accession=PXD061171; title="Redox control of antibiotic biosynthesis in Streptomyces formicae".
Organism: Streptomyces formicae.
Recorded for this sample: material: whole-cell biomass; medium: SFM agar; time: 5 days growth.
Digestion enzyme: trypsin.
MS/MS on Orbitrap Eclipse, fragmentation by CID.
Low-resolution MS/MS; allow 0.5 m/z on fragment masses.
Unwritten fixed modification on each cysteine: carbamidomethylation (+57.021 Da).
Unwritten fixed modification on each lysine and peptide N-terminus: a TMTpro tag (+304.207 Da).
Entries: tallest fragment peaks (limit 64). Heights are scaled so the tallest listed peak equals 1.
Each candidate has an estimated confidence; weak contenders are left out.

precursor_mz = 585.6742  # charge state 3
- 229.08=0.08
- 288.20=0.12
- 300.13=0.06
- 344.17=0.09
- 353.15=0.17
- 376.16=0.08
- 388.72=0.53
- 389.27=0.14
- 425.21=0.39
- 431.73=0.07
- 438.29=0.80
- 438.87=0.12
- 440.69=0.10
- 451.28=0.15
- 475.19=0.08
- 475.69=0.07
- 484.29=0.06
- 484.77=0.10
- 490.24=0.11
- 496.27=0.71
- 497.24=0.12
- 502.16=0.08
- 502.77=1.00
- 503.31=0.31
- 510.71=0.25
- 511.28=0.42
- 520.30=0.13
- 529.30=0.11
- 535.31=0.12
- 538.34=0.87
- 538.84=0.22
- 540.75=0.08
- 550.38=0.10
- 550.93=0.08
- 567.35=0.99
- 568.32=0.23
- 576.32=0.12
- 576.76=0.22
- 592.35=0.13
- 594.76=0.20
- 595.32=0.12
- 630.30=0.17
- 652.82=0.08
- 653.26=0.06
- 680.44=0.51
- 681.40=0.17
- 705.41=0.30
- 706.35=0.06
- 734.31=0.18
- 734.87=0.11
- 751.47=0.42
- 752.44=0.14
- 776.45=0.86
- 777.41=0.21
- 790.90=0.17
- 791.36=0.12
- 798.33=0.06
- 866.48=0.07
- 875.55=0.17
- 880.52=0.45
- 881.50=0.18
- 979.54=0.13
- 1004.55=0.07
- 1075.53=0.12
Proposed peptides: {"GETLAVEALAAHLR": "very high"}
Chemical formula: C71[13C]7H132N20[15N]2O23; Calculated monoisotopic mass: 1754.0011 Da; Precursor error: -0.2 ppm; Intensity explained: 73%; Backbone bonds with an ion: 11 of 13; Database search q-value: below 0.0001
Fragment ions: 288.20 [y2]; 425.21 [y3]; 496.27 [y4]; 567.35 [y5]; 680.44 [y6]; 751.47 [y7]; 376.16 [y7²⁺]; 880.52 [y8]; 440.69 [y8²⁺]; 979.54 [y9]; 490.24 [y9²⁺]; 592.35 [b3]; 705.41 [b4]; 776.45 [b5]; 875.55 [b6]; 438.29 [b6²⁺]; 1004.55 [b7]; 502.77 [b7²⁺]; 1075.53 [b8]; 538.34 [b8²⁺]; 594.76 [b9²⁺]; 630.30 [b10²⁺]; 790.90 [b13²⁺]; 431.73 [y8-H2O²⁺]; 529.30 [b8-H2O²⁺]; 388.72 [y11³⁺ or b5²⁺]; 497.24 [y4 M+1]; 568.32 [y5 M+1]; 681.40 [y6 M+1]; 706.35 [b4 M+1]; 752.44 [y7 M+1]; 777.41 [b5 M+1]; 881.50 [y8 M+1]